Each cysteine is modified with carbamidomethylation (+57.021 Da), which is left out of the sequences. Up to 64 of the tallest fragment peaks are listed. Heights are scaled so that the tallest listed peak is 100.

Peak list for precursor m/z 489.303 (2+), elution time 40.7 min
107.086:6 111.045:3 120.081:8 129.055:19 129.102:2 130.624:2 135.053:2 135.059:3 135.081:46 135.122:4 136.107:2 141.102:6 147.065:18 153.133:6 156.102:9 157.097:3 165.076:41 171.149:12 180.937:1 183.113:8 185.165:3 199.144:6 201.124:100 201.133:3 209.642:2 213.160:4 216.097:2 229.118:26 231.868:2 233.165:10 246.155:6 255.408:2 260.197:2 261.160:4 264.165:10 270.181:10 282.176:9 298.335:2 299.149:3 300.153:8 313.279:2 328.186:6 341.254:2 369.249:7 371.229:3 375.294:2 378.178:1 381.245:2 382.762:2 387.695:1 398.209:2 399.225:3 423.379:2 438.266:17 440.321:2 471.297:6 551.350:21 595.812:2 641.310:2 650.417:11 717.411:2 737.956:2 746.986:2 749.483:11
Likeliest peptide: DIVVLGVEK(+6) (99%)
PTMs: a heavy SILAC label on K9; Molecular formula: C38[13C]6H78N10O14; Share of listed intensity explained: 52%; Bond coverage: 7 of 8; Source protein: Proteasome subunit alpha type-7 (Psma7, Q9Z2U0); Residues: 39-47; Taxon: Mus musculus
Labelled peaks:
107.086 6 none
111.045 3 none
120.081 8 none
129.055 19 none
129.102 2 internal GV-CO
130.624 2 none
135.053 2 none
135.059 3 none
135.081 46 none
135.122 4 y1-H2O
136.107 2 y1-NH3
141.102 6 none
147.065 18 none
153.133 6 y1
156.102 9 none
157.097 3 internal GV
165.076 41 none
171.149 12 internal VV-CO
180.937 1 none
183.113 8 none
185.165 3 internal IV-CO
199.144 6 internal VV
201.124 100 a2
201.133 3 none
209.642 2 none
213.160 4 internal IV
216.097 2 none
229.118 26 b2
231.868 2 none
233.165 10 none
246.155 6 none
255.408 2 none
260.197 2 none
261.160 4 none
264.165 10 y2-H2O
270.181 10 internal VLG
282.176 9 y2
298.335 2 none
299.149 3 none
300.153 8 none
313.279 2 none
328.186 6 b3
341.254 2 none
369.249 7 internal VVLG
371.229 3 none
375.294 2 none
378.178 1 none
381.245 2 y3
382.762 2 none
387.695 1 none
398.209 2 none
399.225 3 internal LGVE
423.379 2 none
438.266 17 y4
440.321 2 none
471.297 6 none
551.350 21 y5
595.812 2 none
641.310 2 none
650.417 11 y6
717.411 2 none
737.956 2 none
746.986 2 none
749.483 11 y7

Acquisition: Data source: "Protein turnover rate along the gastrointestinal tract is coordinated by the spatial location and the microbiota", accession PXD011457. Derived from Mus musculus. The sample: treatment: germ-free. Digestion protease: trypsin. Fragmentation | HCD.